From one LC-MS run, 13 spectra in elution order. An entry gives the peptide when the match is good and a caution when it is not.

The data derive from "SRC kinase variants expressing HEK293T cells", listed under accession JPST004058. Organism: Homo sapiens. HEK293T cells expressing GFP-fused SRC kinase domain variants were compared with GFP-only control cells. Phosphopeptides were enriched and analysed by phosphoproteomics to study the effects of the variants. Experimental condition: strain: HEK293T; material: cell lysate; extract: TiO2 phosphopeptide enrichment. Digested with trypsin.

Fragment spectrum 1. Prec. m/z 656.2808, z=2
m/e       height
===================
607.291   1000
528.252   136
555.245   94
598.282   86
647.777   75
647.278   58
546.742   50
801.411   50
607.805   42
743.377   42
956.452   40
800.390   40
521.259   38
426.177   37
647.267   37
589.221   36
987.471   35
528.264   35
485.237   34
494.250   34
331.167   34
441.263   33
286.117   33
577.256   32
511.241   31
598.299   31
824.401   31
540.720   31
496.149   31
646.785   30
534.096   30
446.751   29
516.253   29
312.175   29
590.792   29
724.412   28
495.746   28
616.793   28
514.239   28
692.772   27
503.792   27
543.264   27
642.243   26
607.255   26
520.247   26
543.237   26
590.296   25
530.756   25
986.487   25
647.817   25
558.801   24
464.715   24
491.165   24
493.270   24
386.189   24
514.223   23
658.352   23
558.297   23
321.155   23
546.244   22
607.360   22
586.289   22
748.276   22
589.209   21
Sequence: SAS[Phospho]WGSTDHRK
Probability: 0.75
Close rivals: S[Phospho]ASWGSTDHRK, probability 0.10
Taxon: Homo sapiens; Neutral mass: 1310.547 Da
Labelled peaks for the leading candidate: y6 at 743.377, y7 at 800.390, y8 at 986.487, y8-NH3^2+ at 485.237, y9-H3PO4^2+ at 528.252, p-H3PO4^2+ at 607.291, p-H2O^2+ at 647.267, p-NH3^2+ at 647.777

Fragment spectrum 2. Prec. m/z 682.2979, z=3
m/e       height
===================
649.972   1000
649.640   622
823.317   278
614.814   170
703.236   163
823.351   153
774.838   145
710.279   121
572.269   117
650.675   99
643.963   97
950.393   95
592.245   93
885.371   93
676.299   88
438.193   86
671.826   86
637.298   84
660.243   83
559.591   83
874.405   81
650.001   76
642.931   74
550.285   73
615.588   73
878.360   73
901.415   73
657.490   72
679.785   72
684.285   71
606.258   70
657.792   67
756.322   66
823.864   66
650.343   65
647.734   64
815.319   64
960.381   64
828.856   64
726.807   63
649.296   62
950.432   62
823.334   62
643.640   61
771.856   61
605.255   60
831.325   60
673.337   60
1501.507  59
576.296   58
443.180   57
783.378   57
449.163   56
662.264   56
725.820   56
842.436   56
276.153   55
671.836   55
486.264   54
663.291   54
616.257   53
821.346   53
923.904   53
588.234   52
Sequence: SLAKPETDKEQDS[Phospho]EMEK
Probability: 0.90
Mass error: +0.5 ppm; Explained intensity: 44%; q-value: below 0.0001; Taxon: Homo sapiens; Neutral mass: 2043.872 Da
Labelled peaks: y2 at 276.153, y5 at 703.236, y11^2+ at 710.279, y13^2+ at 823.317, y15^3+ at 615.588, b8 at 842.436, b10^2+ at 550.285, b12^2+ at 671.826, b15^2+ at 885.371, y5-H3PO4 at 605.255, y14-H2O^2+ at 878.360, p-H3PO4^3+ at 649.640, p-H2O^3+ at 676.299, internal PETD at 443.180, p-H3PO4^3+ iso1 at 649.972

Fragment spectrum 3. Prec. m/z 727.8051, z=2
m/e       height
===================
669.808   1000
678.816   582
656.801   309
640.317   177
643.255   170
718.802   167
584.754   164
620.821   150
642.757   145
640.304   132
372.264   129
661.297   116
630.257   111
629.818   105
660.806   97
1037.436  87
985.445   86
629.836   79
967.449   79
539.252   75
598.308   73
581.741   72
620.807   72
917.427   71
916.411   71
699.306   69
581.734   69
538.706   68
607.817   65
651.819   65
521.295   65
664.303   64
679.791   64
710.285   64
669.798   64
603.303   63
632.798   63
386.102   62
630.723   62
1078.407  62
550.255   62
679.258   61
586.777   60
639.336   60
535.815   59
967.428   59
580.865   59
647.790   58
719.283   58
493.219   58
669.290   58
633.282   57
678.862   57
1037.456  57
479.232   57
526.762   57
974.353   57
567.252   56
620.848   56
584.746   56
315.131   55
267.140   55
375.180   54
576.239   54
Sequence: GLNSS[Phospho]FETS[Phospho]PKK
Probability: 0.85
Close rivals: GLNS[Phospho]SFETS[Phospho]PKK, probability 0.10
Mass error: +4.5 ppm; Explained intensity: 26%; Taxon: Homo sapiens; Neutral mass: 1453.596 Da
Labelled peaks for the leading candidate: y3 at 372.264, y4 at 539.252, y5 at 640.304, y7 at 916.411, y10^2+ at 642.757, y8-H3PO4 at 985.445, y8-H3PO4^2+ at 493.219, b3-H2O at 267.140, p-H3PO4^2+ at 678.816, p-H2O^2+ at 718.802, p-NH3^2+ at 719.283, y10^2+ iso1 at 643.255

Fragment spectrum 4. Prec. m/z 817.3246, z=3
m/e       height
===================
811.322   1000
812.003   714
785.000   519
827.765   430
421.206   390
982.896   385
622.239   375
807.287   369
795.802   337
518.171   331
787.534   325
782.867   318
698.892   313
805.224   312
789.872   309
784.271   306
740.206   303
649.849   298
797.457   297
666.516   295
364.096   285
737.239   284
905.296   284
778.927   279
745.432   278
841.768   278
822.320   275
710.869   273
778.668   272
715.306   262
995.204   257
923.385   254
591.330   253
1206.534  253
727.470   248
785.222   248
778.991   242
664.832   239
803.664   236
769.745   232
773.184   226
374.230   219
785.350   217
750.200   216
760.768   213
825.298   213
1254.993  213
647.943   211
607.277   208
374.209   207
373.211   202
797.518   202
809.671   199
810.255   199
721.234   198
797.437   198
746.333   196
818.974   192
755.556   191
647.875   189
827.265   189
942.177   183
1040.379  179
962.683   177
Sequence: EGDS[Phospho]EKESEKS[Phospho]DGDPIVDPEK
Probability: 0.25
Close rivals: EGDSEKES[Phospho]EKS[Phospho]DGDPIVDPEK, probability 0.25; EGDS[Phospho]EKES[Phospho]EKSDGDPIVDPEK, probability 0.05; anything else, probability 0.45
Neutral mass: 2448.952 Da
Labelled peaks for the leading candidate: y3 at 373.211, y7 at 797.437, b13^2+ at 769.745, b14^2+ at 827.265, p-H2O^3+ at 811.322

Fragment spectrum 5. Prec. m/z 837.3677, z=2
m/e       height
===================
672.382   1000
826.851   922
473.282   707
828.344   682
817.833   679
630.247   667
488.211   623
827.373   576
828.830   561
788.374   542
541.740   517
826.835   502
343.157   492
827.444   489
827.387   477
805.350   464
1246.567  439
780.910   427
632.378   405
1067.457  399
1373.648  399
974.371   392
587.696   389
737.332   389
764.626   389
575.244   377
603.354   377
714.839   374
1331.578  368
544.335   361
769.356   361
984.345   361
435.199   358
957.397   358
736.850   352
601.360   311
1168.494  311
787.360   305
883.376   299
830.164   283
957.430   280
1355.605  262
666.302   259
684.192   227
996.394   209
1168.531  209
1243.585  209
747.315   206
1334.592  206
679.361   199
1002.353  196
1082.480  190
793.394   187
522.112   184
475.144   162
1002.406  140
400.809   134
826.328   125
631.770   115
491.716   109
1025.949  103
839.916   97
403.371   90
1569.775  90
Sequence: EAAAYS[Phospho]SGGGAAGAGLAGR
Probability: 0.55
Close rivals: EAAAYSS[Phospho]GGGAAGAGLAGR, probability 0.30; anything else, probability 0.15
Taxon: Homo sapiens; Neutral mass: 1672.721 Da
Labelled peaks for the leading candidate: y5 at 473.282, y8 at 672.382, y14 at 1168.494, y15 at 1331.578, y15^2+ at 666.302, y17^2+ at 737.332, b4 at 343.157, b11 at 1002.353, b5-H2O at 488.211, b6-H3PO4 at 575.244, b11-H2O at 984.345, p-H3PO4^2+ at 788.374

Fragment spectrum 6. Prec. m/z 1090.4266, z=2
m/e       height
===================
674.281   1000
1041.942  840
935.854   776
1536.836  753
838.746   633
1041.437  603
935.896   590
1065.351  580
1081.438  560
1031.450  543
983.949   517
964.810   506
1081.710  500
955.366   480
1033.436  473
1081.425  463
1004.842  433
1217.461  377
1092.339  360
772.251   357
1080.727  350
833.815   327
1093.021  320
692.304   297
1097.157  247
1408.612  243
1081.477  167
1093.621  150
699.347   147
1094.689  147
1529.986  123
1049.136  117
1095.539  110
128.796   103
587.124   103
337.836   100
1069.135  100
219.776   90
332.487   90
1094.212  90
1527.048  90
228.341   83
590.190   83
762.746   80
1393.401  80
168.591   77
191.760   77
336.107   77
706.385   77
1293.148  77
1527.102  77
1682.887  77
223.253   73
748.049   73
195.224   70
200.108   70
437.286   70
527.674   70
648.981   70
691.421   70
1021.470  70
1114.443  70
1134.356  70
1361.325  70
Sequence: T[Phospho]EMDKSPFNSPS[Phospho]PQDSPR
Probability: 0.20
Close rivals: TEMDKS[Phospho]PFNSPS[Phospho]PQDSPR, probability 0.20; T[Phospho]EMDKSPFNS[Phospho]PSPQDSPR, probability 0.05; TEMDKS[Phospho]PFNS[Phospho]PSPQDSPR, probability 0.05; anything else, probability 0.50
Neutral mass: 2178.839 Da
Labelled peaks for the leading candidate: y6 at 699.347, y12 at 1408.612, b6 at 772.251, b10 at 1217.461, b6-H3PO4 at 674.281, p-H3PO4^2+ at 1041.437, p-H2O^2+ at 1081.425, p-H3PO4^2+ iso1 at 1041.942

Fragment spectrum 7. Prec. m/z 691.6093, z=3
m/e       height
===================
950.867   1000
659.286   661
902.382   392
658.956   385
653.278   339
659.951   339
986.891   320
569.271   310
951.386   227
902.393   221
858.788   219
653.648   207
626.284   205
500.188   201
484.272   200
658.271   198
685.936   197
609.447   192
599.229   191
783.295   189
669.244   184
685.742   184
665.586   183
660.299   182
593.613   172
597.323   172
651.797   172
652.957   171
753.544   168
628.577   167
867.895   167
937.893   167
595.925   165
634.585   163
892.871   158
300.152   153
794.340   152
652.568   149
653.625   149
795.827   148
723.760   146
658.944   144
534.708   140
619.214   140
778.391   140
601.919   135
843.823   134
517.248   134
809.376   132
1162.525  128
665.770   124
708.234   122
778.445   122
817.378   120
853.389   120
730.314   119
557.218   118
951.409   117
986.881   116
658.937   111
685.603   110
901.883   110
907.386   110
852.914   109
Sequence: TASETRS[Phospho]EGS[Phospho]EYEEIPK
Probability: 0.35
Close rivals: TAS[Phospho]ETRSEGS[Phospho]EYEEIPK, probability 0.25; TASET[Phospho]RSEGS[Phospho]EYEEIPK, probability 0.20; anything else, probability 0.20
Neutral mass: 2071.806 Da
Labelled peaks for the leading candidate: y6 at 778.391, y15^2+ at 950.867, b9^2+ at 500.188, b14^2+ at 858.788, y5-H2O at 597.323, y9-H3PO4^2+ at 517.248, y9-H2O^2+ at 557.218, y10-H3PO4 at 1162.525, y12-H2O^2+ at 783.295, y15-H3PO4^2+ at 901.883, b10-H3PO4^2+ at 534.708, b11-H3PO4^2+ at 599.229, p-H3PO4^3+ at 658.944, p-H2O^3+ at 685.603, p-NH3^3+ at 685.936

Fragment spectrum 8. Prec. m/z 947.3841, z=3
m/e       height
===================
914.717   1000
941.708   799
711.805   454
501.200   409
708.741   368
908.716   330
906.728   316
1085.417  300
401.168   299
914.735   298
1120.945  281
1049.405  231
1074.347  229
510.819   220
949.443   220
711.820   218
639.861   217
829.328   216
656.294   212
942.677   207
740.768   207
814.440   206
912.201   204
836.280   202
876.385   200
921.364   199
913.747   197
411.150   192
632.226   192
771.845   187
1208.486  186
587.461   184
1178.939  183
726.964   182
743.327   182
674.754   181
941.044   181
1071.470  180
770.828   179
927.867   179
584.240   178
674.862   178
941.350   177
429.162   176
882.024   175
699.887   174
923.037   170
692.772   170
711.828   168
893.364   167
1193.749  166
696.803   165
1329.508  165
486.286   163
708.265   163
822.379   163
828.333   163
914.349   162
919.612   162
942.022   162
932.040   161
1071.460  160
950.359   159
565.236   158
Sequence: SPDEATAADQESEDDLSAS[Phospho]RTS[Phospho]LER
Probability: 0.15
Close rivals: SPDEATAADQESEDDLS[Phospho]ASRTS[Phospho]LER, probability 0.15; SPDEATAADQESEDDLS[Phospho]AS[Phospho]RTSLER, probability 0.15; SPDEATAADQESEDDLSAS[Phospho]RT[Phospho]SLER, probability 0.05; anything else, probability 0.50
Neutral mass: 2839.130 Da
Labelled peaks for the leading candidate: y4 at 584.240, y15^2+ at 927.867, y17^2+ at 1049.405, b4 at 429.162, b8 at 743.327, y13-H3PO4^2+ at 770.828, y19-H3PO4^2+ at 1071.460, b4-H2O at 411.150, a4 at 401.168, p-H3PO4^3+ at 914.717, p-NH3^3+ at 941.708

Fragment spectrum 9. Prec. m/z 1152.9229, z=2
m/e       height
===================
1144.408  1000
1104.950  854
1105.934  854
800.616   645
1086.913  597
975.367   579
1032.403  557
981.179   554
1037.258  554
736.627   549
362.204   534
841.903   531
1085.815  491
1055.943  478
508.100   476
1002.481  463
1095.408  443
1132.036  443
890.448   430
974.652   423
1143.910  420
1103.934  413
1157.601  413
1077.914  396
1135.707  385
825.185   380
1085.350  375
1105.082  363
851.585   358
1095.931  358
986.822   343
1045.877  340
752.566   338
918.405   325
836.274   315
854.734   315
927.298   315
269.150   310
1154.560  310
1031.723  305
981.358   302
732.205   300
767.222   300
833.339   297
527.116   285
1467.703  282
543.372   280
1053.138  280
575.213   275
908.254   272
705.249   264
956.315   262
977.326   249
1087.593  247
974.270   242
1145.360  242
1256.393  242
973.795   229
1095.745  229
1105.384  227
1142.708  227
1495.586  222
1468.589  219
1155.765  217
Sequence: QDDS[Phospho]PSGASYGQDYDLS[Phospho]PSR
Probability: 0.20
Close rivals: QDDS[Phospho]PSGASYGQDYDLSPS[Phospho]R, probability 0.05; QDDSPSGASY[Phospho]GQDYDLS[Phospho]PSR, probability 0.05; anything else, probability 0.70
Neutral mass: 2303.831 Da
Labelled peaks for the leading candidate: y8 at 1032.403, b7 at 767.222, b11 at 1145.360, y15-NH3^2+ at 833.339, b4-H2O at 508.100, b9-NH3 at 908.254, b12-NH3 at 1256.393, p-H3PO4^2+ at 1103.934, p-H2O^2+ at 1143.910, p-NH3^2+ at 1144.408

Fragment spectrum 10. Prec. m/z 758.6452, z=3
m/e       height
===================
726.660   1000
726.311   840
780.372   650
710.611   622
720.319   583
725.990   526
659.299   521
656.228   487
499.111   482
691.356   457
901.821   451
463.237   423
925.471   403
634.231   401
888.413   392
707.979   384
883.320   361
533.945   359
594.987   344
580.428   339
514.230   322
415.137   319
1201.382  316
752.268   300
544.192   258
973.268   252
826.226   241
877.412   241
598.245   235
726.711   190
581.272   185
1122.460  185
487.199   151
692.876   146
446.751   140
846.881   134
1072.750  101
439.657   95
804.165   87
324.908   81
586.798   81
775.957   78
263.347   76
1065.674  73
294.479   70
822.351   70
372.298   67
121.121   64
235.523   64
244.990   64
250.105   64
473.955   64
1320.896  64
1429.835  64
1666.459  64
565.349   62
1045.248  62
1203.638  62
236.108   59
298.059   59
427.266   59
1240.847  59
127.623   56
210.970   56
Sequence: S[Phospho]DSESEEEDLPVGEEVC[Carbamidomethyl]KR
Probability: 0.80
Close rivals: SDS[Phospho]ESEEEDLPVGEEVC[Carbamidomethyl]KR, probability 0.10
Taxon: Homo sapiens; Neutral mass: 2272.914 Da
Labelled peaks for the leading candidate: y3 at 463.237, y5 at 691.356, y7 at 877.412, y13^2+ at 780.372, y15^2+ at 888.413, b4 at 499.111, b8 at 973.268, b10 at 1201.382, b7-H2O at 826.226, p-H3PO4^3+ at 725.990

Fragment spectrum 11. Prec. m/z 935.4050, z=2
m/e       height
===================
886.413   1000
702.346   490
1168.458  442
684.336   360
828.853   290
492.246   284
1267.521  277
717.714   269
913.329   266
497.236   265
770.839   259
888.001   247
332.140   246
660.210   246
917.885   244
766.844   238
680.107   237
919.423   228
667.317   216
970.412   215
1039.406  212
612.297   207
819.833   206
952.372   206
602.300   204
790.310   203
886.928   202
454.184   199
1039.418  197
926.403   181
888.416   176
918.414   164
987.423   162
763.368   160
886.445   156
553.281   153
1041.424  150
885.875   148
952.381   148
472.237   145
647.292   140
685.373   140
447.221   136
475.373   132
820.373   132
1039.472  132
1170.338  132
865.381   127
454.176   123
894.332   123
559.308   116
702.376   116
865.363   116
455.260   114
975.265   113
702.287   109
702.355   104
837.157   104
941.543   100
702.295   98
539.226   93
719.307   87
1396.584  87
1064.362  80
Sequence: LTEMQVESSYYS[Phospho]PQK
Probability: 0.65
Close rivals: LTEMQVESSYY[Phospho]SPQK, probability 0.30
Taxon: Homo sapiens; Neutral mass: 1868.795 Da
Labelled peaks for the leading candidate: y4 at 539.226, y5 at 702.287, y6 at 865.363, y7 at 952.381, y8 at 1039.418, y9 at 1168.458, y10 at 1267.521, b6 at 702.346, b8 at 918.414, y13-NH3^2+ at 819.833, b6-H2O at 684.336, p-H3PO4^2+ at 886.413, p-H2O^2+ at 926.403

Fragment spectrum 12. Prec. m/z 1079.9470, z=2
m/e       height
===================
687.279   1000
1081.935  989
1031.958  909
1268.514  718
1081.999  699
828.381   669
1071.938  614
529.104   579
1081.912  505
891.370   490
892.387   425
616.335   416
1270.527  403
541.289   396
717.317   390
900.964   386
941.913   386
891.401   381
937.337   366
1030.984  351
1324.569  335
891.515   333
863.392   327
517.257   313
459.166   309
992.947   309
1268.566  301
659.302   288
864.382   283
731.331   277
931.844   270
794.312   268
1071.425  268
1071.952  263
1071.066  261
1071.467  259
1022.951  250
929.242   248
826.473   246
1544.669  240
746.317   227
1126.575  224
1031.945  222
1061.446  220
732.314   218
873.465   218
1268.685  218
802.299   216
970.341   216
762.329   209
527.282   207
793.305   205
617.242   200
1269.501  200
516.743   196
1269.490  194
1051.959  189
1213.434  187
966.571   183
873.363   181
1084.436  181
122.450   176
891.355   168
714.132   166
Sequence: VEEEEAGFPSSPDLGS[Phospho]EGSR
Probability: 0.35
Close rivals: VEEEEAGFPSSPDLGSEGS[Phospho]R, probability 0.35; VEEEEAGFPSS[Phospho]PDLGSEGSR, probability 0.15
Taxon: Homo sapiens; Neutral mass: 2157.879 Da
Labelled peaks for the leading candidate: y10 at 1084.436, y12 at 1268.514, b6 at 687.279, b8 at 891.370, b15 at 1544.669, y13-H3PO4^2+ at 659.302, b8-H2O at 873.363, p-NH3^2+ at 1071.425

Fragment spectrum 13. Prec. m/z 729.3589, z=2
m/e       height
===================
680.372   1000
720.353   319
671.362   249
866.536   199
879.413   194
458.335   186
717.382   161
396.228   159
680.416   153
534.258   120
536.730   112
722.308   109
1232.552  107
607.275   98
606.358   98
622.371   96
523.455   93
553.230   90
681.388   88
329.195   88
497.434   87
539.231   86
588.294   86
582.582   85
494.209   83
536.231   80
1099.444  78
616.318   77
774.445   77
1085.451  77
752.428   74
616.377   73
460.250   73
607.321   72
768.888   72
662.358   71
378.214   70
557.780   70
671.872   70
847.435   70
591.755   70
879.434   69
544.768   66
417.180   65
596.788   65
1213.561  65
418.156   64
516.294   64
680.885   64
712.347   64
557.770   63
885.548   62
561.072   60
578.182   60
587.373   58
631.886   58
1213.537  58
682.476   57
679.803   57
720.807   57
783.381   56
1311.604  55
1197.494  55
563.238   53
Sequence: KPST[Phospho]PLS[Phospho]EVIVK
Probability: 0.65
Close rivals: KPS[Phospho]TPLS[Phospho]EVIVK, probability 0.35
Taxon: Homo sapiens; Neutral mass: 1456.703 Da
Labelled peaks for the leading candidate: y4 at 458.335, y5 at 587.373, y10 at 1232.552, b4 at 494.209, b9 at 1099.444, b11 at 1311.604, y8-H3PO4 at 866.536, y11-H3PO4^2+ at 616.318, b4-H3PO4 at 396.228, b6-H3PO4 at 606.358, b10-H3PO4^2+ at 557.780, b11-H3PO4^2+ at 607.321, p-H3PO4^2+ at 680.372, p-H2O^2+ at 720.353